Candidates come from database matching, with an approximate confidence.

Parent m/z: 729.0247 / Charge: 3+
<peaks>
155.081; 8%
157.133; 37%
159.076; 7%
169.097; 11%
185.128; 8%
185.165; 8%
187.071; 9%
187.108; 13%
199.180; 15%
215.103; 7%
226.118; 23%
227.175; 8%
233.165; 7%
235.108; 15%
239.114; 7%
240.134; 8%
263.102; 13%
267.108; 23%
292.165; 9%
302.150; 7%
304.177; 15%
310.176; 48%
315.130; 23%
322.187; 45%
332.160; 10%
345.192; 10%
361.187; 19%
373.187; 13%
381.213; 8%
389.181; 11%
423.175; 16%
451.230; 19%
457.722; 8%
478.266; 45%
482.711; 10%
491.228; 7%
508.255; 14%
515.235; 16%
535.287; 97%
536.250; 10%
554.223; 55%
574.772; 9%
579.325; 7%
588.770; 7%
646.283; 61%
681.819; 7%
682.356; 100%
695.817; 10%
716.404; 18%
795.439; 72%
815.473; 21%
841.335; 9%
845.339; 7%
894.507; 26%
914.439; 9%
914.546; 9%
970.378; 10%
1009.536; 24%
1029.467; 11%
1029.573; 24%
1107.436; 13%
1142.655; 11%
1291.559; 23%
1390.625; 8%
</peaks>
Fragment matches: 310.18: y2, 381.21: y3, 478.27: y4, 535.29: y5, 682.36: y6, 795.44: y7, 894.51: y8, 1009.54: y9, 185.13: b2, 322.19: b3, 451.23: b4, 226.12: b4++, 579.33: b5, 914.44: b8, 457.72: b8++, 1029.47: b9, 515.24: b9++, 588.77: b10++, 1291.56: b11, 646.28: b11++, 1390.63: b12, 695.82: b12++, 292.17: y2-H2O, 304.18: b3-H2O, 157.13: a2, 155.08: int. GP, 169.10: int. PA, 187.11: int. DV-CO, 215.10: int. DV, 235.11: int. AY, 239.11: int. HE-CO, 263.10: int. DF, 267.11: int. HE, 302.15: int. FGP, 332.16: int. PAY, 373.19: int. FGPA, 389.18: int. GPAY
Best candidate: AIHEKYGDDFDVLFGPAYK
How sure: high, 99%
Could also be: n/a
Precursor mass error: -0.2 ppm; Share of listed intensity explained: 71%; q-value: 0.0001; Neutral mass: 2184.052 Da; Order taken from the database: A1-I2, Y6-D8, Y18-K19

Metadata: Sample species: Roseburia intestinalis L1-82. Experimental condition: strain: L1-82; genome: PRJNA30005; medium: YCFA with 0.5% glucose; time: mid-exponential phase. enzyme=trypsin. The fragmentation method was HCD, and the measurements were made on Q Exactive.